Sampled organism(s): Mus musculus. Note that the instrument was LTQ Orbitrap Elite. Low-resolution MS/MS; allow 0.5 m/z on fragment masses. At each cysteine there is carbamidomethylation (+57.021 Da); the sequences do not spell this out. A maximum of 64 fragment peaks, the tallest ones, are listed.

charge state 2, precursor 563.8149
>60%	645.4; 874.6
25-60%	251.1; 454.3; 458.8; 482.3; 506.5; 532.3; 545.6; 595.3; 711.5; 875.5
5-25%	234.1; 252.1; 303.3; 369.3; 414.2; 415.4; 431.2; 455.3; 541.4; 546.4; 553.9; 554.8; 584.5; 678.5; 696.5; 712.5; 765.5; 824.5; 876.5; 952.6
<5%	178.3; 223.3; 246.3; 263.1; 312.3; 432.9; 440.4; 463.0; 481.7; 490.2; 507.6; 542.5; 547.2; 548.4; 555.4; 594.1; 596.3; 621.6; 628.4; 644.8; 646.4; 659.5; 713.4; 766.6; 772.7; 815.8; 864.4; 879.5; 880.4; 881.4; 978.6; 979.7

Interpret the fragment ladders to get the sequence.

At charge 2+, a precursor m/z of 563.8149 gives a neutral mass of 1125.615 Da.

The y series is read from the C-terminus and starts from water plus a proton (19.018):
y2 246.3: +227.3 = a gap consistent with A + R, or K/Q + V, or L/I + N
y3 303.3: +57.0 = G
y4 431.2: +127.9 = K/Q
y5 532.3: +101.1 = T
y6 645.4: +113.1 = L/I
From: last y ion; to: whole peptide (MH+); difference: 481.2 = a stretch of undetermined residues

b series (read from the N-terminus; start 1.007, a proton):
b? 312.3: +311.3 = a stretch of undetermined residues
b? 369.3: +57.0 = G
b? 482.3: +113.0 = L/I
b? 595.3: +113.0 = L/I
b? 696.5: +101.2 = T
b? 824.5: +128.0 = K/Q
b? 881.4: +56.9 = G
b? 952.6: +71.2 = A
Subtracting water and the last b ion from MH+: 156.0 = R

What the steps support is [311.3]GLLT(K/Q)GAR; they leave the rest open. Any L could be I.

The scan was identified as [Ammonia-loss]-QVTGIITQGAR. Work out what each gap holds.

311.3 = [Ammonia-loss]-QVT (calculated 311.148)
Its calculated mass is 1125.614 Da, and the precursor gives 1125.615.

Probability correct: 99%
Peak identities: [(246.3, "y2"), (303.3, "y3"), (312.3, "b3"), (369.3, "b4"), (414.2, "y4-NH3"), (431.2, "y4"), (458.8, "y9++"), (482.3, "b5"), (532.3, "y5"), (595.3, "b6"), (596.3, "b6 13C"), (628.4, "y6-NH3"), (645.4, "y6"), (646.4, "y6 13C"), (678.5, "b7-H2O"), (696.5, "b7"), (824.5, "b8"), (864.4, "b9-NH3"), (881.4, "b9"), (952.6, "b10")]